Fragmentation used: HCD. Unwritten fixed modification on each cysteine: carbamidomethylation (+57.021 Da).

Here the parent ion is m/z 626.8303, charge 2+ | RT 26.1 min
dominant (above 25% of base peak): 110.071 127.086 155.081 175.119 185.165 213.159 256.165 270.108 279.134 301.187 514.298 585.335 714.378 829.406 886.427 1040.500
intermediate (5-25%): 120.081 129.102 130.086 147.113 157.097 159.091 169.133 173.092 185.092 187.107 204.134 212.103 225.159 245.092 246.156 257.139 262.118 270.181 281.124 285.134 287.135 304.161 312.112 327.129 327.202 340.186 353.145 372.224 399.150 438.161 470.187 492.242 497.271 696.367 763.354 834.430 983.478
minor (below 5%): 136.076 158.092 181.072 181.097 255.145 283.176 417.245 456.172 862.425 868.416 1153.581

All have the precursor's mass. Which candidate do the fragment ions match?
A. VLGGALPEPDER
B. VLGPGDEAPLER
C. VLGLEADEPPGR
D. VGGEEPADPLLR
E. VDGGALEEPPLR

B, peptide VLGPGDEAPLER.

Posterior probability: 99%
Peak assignments:
* 127.086 = int GP-CO
* 155.081 = int GP
* 158.092 = y1-NH3
* 175.119 = y1
* 185.165 = a2
* 212.103 = int GPG
* 213.159 = b2
* 270.108 = int PGD
* 270.181 = b3
* 287.135 = y2-NH3
* 304.161 = y2
* 327.129 = int GPGD
* 340.186 = int PLE
* 399.150 = int PGDE
* 417.245 = y3
* 470.187 = int PGDEA
* 492.242 = y9 2+
* 497.271 = y4-NH3
* 514.298 = y4
* 585.335 = y5
* 696.367 = y6-H2O
* 714.378 = y6
* 829.406 = y7
* 868.416 = y8-H2O
* 886.427 = y8
* 983.478 = y9
* 1040.500 = y10
* 1153.581 = y11